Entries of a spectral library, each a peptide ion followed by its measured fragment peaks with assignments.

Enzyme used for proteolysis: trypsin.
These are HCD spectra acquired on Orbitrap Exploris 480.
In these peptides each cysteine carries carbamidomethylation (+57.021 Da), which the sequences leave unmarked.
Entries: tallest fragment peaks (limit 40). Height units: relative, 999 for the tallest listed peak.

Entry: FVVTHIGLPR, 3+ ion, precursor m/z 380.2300
120.070 37; 120.081 999 [imm. F]; 130.065 105
132.081 148; 159.092 390; 170.060 420
171.150 72; 175.120 75 [y1]; 187.087 108
198.127 38; 200.143 99; 219.149 264 [a2]
223.155 44; 227.154 107; 228.970 68
232.140 632; 239.113 87 [int TH]; 247.144 36 [b2]
255.148 323 [y2-NH3]; 272.175 679 [y2]; 283.145 55
300.172 66; 320.172 40 [int VTH-H2O]; 330.137 42
338.183 65 [int VTH]; 346.713 305 [y6^2+]; 347.168 368
352.198 36 [int THI]; 371.697 87; 397.236 153 [y7^2+]
442.278 381 [y4]; 443.218 37; 446.773 70 [y8^2+]
460.252 787; 496.308 46 [y9^2+]; 555.361 311 [y5]
573.335 325; 628.338 37; 692.426 93 [y6]
793.469 103 [y7]
Confidence: 0.99

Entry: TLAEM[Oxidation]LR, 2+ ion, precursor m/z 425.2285
120.081 47; 142.123 24; 143.118 44
157.134 20 [int LA-CO]; 159.092 17; 169.134 22
170.061 12; 175.119 65 [y1]; 180.101 30
185.129 17 [int LA]; 187.144 999 [a2]; 197.129 14 [b2-H2O]
213.159 11; 215.139 148 [b2]; 217.136 29
228.969 22; 229.000 14; 233.165 28
261.160 12; 272.172 53; 288.202 23 [y2]
326.242 10; 346.183 14; 354.213 12
371.241 36 [y3-CH4SO]; 435.240 41 [y3]; 459.264 11
492.240 12; 500.283 78 [y4-CH4SO]; 544.294 32
554.293 13; 564.281 83 [y4]; 571.320 572 [y5-CH4SO]
588.318 32; 605.324 34; 635.318 465 [y5]
684.404 37 [y6-CH4SO]; 735.350 12; 736.357 12
748.398 32 [y6]
Confidence: 0.99